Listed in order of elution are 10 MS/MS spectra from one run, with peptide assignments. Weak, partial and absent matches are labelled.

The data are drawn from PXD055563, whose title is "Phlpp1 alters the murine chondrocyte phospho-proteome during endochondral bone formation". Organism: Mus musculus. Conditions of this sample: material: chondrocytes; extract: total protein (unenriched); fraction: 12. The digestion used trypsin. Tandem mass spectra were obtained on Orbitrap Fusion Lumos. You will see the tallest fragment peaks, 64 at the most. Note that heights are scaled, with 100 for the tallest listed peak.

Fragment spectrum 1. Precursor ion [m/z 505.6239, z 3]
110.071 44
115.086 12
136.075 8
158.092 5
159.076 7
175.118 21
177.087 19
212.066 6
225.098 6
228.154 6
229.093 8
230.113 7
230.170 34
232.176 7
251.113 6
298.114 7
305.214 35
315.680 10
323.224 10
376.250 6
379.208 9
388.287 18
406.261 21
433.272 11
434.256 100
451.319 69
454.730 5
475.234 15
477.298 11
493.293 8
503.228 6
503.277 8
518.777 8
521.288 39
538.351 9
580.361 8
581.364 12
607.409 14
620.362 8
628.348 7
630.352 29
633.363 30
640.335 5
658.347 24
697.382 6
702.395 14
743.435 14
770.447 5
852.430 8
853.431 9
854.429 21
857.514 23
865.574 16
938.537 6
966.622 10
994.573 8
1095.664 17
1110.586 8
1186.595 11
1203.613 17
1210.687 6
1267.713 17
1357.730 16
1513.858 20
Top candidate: (tmtpro)-ESHPH(ox)GVK(tmtpro)
Confidence in the match: low
Also possible: (tmtpro)-ESHP(ox)HGVK(tmtpro) (very low)
Localization is not certain.
Annotation for the first candidate: imm H (110.071) | SH internal (225.098) | PH(ox) internal (251.113) | tag ion (305.214) | a1 (406.261) | b1 (434.256) | y1 (451.319) | b5^2 (454.730) | a2 (493.293) | b2-H2O (503.277) | b2 (521.288) | y3 (607.409) | a3 (630.352) | b3-H2O (640.335) | b3 (658.347) | y4-NH3 (743.435) | y5 (857.514) | y6 (994.573)

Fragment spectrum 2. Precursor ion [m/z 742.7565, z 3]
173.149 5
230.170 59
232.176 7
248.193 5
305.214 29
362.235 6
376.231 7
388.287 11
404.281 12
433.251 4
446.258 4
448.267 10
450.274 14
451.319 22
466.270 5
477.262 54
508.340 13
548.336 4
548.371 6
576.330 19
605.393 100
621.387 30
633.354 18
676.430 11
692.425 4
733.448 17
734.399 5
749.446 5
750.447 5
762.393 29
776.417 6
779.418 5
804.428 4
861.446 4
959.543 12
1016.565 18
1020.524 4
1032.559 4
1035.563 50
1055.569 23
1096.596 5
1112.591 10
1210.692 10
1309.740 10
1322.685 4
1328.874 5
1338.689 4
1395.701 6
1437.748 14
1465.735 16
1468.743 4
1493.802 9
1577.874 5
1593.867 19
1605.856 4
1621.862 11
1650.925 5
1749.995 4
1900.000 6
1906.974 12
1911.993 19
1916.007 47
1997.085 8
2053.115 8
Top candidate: (tmtpro)-GDVGEK(tmtpro)GP(ox)EGAPGK(tmtpro)
Confidence in the match: very low
Annotation: tag ion (305.214) | b1 (362.235) | y1 (451.319) | b2 (477.262) | y2 (508.340) | a3 (548.336) | b3 (576.330) | y3 (605.393) | b4 (633.354) | y4 (676.430) | y5 (733.448) | a5 (734.399) | b5 (762.393) | y8 (1032.559) | b9 (1493.802) | a11 (1593.867) | b11 (1621.862) | y11 (1650.925) | y12 (1749.995)

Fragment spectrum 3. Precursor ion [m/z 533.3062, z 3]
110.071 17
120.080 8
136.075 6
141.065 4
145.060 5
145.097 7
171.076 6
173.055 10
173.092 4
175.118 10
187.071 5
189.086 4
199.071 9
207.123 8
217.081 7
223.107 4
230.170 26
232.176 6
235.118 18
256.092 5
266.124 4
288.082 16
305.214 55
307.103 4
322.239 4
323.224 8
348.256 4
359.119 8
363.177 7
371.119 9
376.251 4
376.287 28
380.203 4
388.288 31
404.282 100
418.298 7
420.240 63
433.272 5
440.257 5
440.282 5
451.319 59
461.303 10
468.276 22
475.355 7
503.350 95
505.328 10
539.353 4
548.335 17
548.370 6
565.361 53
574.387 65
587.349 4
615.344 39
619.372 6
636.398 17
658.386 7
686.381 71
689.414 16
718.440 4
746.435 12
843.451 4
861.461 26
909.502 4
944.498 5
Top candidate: (tmtpro)-VVAN(deam)GDTANK(tmtpro)
Confidence in the match: high
PTMs: a TMTpro tag on the N-terminus, deamidation on N4 and a TMTpro tag on K10
Monoisotopic mass: 1596.8968 Da
Explained intensity: 59%
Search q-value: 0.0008
Source protein: Methylthioribose-1-phosphate isomerase (Mri1, Q9CQT1)
Protein's organism: Mus musculus
Annotation: N(deam)G-CO internal (145.060) | TA-CO internal (145.097) | N(deam)G internal (173.055) | TA internal (173.092) | AN(deam) internal (187.071) | DT-CO internal (189.086) | DT-H2O internal (199.071) | DT internal (217.081) | N(deam)GD internal (288.082) | tag ion (305.214) | AN(deam)GD internal (359.119) | a1 (376.287) | b1 (404.282) | y1 (451.319) | a2 (475.355) | b2 (503.350) | y2-NH3 (548.335) | y2 (565.361) | b3 (574.387) | y3-NH3 (619.372) | y3 (636.398) | b4 (689.414) | a5 (718.440) | b5 (746.435) | b6-H2O (843.451) | b6 (861.461) | y6 (909.502) | b7-H2O (944.498)

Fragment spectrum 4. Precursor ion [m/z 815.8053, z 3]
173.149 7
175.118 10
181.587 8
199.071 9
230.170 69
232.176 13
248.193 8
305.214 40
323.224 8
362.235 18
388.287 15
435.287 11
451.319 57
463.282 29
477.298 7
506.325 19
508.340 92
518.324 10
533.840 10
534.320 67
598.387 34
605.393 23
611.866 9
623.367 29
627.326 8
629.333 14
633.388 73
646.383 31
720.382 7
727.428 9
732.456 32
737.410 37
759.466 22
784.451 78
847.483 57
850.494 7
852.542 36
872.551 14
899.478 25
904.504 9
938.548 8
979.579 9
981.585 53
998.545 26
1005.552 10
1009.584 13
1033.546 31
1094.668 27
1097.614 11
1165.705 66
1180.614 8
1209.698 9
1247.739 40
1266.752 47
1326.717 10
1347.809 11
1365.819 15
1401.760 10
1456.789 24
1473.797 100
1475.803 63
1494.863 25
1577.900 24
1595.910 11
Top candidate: (tmtpro)-K(tmtpro)DEIATVETINN(deam)GK(tmtpro)
Confidence in the match: high
PTMs: a TMTpro tag on the N-terminus, a TMTpro tag on K1, deamidation on N12 and a TMTpro tag on K14
Monoisotopic mass: 2444.3944 Da
Explained intensity: 34%
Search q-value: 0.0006
Source protein: 4-trimethylaminobutyraldehyde dehydrogenase (Aldh9a1, Q9JLJ2)
Protein's organism: Mus musculus
Annotation: tag ion (305.214) | y1 (451.319) | y2 (508.340) | y3 (623.367) | y4-NH3 (720.382) | y4 (737.410) | y5 (850.494) | b2 (852.542) | b3 (981.585) | b4 (1094.668) | b5 (1165.705) | b6 (1266.752) | b7-H2O (1347.809) | b7 (1365.819) | b8 (1494.863) | b9-H2O (1577.900) | b9 (1595.910)

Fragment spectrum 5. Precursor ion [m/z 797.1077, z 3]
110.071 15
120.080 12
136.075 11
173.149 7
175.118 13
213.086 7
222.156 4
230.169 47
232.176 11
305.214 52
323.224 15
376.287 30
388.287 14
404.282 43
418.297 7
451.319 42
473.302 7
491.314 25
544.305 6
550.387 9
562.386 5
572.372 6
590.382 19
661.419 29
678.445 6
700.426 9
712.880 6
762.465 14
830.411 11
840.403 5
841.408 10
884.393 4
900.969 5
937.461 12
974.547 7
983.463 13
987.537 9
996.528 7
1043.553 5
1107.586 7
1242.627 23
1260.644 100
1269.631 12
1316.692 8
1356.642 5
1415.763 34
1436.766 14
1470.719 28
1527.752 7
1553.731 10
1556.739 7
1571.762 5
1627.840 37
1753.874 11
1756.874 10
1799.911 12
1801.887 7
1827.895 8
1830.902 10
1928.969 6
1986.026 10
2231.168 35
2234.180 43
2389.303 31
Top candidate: (tmtpro)-VSVATPDVSLEASEGAVK(tmtpro) + a sodium ion in place of a proton (+21.982 Da) (site open)
Confidence in the match: fairly high
Source protein: AHNAK nucleoprotein (Ahnak, E9Q616)
Protein's organism: Mus musculus
Annotation: tag ion (305.214) | a1 (376.287) | b1 (404.282) | y1 (451.319) | b2-H2O (473.302) | b2 (491.314) | y2 (550.387) | a3 (562.386) | b3-H2O (572.372) | b3 (590.382) | b4 (661.419) | y4 (678.445) | b5 (762.465) | b7 (974.547) | y7 (987.537) | y10 (1316.692) | y11 (1415.763) | y13 (1627.840) | y15 (1799.911) | y17 (1986.026) | p (2389.303)

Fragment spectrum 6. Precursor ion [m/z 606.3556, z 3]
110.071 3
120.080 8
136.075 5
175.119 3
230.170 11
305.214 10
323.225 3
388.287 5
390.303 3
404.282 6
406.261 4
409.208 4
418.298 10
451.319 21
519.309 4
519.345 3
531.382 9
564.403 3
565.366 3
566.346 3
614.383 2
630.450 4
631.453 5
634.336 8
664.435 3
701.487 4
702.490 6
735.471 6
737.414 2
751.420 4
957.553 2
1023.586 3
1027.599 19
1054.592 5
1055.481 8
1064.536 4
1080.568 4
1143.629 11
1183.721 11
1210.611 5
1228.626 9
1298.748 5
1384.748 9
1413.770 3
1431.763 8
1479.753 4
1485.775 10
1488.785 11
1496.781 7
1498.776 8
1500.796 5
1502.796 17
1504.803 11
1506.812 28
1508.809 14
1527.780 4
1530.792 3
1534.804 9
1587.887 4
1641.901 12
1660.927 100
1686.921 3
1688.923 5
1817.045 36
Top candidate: (tmtpro)-VDDLLIIEEK(tmtpro) with a sodium ion in place of a proton (+21.982 Da) (unlocalised)
Confidence in the match: low
Annotation: tag ion (305.214) | b1 (404.282) | y1 (451.319) | b2 (519.309) | b3 (634.336) | y5 (957.553) | y7 (1183.721) | y8 (1298.748) | y9 (1413.770) | p (1817.045)

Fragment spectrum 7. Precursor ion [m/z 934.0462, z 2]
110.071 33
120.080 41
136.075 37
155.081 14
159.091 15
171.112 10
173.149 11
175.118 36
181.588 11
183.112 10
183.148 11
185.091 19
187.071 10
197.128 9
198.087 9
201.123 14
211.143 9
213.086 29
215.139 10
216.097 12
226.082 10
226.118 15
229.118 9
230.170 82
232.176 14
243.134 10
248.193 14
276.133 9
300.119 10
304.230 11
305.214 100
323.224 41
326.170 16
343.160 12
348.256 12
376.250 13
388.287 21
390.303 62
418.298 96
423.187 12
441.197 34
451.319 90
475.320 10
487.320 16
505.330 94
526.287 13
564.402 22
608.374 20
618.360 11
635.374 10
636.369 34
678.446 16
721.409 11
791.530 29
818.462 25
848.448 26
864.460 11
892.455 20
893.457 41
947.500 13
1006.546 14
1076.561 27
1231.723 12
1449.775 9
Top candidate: unknown

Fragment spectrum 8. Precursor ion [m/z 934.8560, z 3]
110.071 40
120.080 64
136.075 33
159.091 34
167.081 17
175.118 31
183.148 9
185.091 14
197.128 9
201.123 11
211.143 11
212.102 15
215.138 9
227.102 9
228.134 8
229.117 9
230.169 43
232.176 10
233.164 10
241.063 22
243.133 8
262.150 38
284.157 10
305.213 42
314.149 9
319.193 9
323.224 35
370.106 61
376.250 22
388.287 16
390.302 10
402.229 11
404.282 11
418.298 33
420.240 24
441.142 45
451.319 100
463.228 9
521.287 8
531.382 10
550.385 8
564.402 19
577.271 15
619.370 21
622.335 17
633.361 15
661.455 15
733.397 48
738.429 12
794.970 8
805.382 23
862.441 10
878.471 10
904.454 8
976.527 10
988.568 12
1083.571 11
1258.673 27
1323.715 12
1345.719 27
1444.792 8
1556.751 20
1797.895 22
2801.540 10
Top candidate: (tmtpro)-DTTPLSVLC(cam)GADIQVVSVGIK(tmtpro) with a sodium ion in place of a proton (+21.982 Da); the site is not settled
Confidence in the match: low
Annotation: tag ion (305.213) | b1 (420.240) | y1 (451.319) | b2 (521.287) | y2 (564.402) | b3 (622.335) | b12 (1556.751) | b14 (1797.895)

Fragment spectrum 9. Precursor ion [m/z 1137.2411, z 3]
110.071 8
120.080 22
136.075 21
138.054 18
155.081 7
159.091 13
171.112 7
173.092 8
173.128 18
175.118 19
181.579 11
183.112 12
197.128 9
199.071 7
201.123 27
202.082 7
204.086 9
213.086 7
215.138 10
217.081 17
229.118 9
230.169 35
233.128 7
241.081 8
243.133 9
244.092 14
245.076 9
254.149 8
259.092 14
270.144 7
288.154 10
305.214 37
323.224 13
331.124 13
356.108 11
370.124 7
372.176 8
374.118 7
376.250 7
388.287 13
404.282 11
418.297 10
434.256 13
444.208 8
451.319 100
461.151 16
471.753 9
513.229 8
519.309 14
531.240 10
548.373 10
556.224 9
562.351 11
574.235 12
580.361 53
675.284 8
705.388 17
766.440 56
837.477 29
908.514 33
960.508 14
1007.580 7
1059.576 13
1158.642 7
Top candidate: TVSNELEEEELATLSEEDIVTAVAAWEK(tmtpro)
Confidence in the match: fairly high
PTMs: a TMTpro tag on K28
Monoisotopic mass: 3408.6996 Da
Explained intensity: 64%
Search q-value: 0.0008
Source protein: Methionine--tRNA ligase, cytoplasmic (Mars1, Q68FL6)
Protein's organism: Mus musculus
Annotation: AT-H2O internal (155.081) | imm W (159.091) | AV internal (171.112) | AT internal (173.092) | a2 (173.128) | b2-H2O (183.112) | TL-H2O internal (197.128) | SE-H2O internal (199.071) | b2 (201.123) | SN internal (202.082) | TL internal (215.138) | SE internal (217.081) | DI internal (229.118) | EE-H2O internal (241.081) | EL internal (243.133) | NE internal (244.092) | ED internal (245.076) | EE internal (259.092) | b3-H2O (270.144) | b3 (288.154) | tag ion (305.214) | SNE internal (331.124) | EED-H2O internal (356.108) | ELE internal (372.176) | EED internal (374.118) | SNEL internal (444.208) | y1 (451.319) | SEED internal (461.151) | b5-H2O (513.229) | b5 (531.240) | y2-H2O (562.351) | y2 (580.361) | y3 (766.440) | y4 (837.477) | y5 (908.514) | y6 (1007.580)

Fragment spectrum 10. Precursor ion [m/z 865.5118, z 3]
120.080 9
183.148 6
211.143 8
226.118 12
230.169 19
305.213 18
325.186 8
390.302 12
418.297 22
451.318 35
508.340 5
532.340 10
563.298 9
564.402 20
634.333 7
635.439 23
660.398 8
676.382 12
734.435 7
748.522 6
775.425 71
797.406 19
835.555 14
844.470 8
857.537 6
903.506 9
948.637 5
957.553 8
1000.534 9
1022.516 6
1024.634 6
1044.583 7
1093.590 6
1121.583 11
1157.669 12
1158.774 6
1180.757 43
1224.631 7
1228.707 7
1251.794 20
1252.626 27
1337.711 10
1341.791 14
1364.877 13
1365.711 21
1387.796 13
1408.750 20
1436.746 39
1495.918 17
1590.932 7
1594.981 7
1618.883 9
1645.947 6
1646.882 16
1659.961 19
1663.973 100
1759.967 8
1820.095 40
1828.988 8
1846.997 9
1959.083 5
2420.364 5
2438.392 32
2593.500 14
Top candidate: no peptide assigned